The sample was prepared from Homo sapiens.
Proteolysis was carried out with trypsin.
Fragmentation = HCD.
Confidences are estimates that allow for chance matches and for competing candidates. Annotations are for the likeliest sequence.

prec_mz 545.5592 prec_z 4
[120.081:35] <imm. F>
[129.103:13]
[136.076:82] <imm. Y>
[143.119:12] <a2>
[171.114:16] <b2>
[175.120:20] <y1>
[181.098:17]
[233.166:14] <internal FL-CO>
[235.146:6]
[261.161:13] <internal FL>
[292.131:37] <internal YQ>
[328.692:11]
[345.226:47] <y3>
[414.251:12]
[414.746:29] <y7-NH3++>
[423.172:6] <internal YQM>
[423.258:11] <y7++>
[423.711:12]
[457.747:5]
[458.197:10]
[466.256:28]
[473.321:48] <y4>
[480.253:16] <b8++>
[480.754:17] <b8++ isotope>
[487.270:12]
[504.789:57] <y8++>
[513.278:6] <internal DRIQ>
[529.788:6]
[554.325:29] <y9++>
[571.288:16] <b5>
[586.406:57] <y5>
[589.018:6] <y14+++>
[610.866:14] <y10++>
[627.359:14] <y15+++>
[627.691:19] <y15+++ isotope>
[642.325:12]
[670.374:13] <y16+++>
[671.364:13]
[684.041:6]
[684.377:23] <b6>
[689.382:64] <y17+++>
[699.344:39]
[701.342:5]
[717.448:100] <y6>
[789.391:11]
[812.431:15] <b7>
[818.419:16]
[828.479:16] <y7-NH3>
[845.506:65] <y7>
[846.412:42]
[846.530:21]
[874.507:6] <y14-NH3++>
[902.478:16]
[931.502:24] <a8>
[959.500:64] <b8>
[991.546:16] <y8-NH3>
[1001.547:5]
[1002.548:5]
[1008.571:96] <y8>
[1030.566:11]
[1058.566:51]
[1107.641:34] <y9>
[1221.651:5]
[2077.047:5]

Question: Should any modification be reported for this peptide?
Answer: None.

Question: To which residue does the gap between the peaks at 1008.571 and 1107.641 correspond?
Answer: Spacing 99.070 -> valine (V), residue mass 99.068.

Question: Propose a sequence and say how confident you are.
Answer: LGEDRIQFLVYQMLKGLR [99%]

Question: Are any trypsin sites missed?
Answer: The enzyme failed to cut after R5 and K15, giving a count of 2.

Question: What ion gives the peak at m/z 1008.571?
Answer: The m/z 1008.571 peak is y8, meaning the last 8 residues (YQMLKGLR), charge 1+.

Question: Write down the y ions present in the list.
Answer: y1, y3, y4, y5, y6, y7, y8, y9, y10, y14, y15, y16 and y17.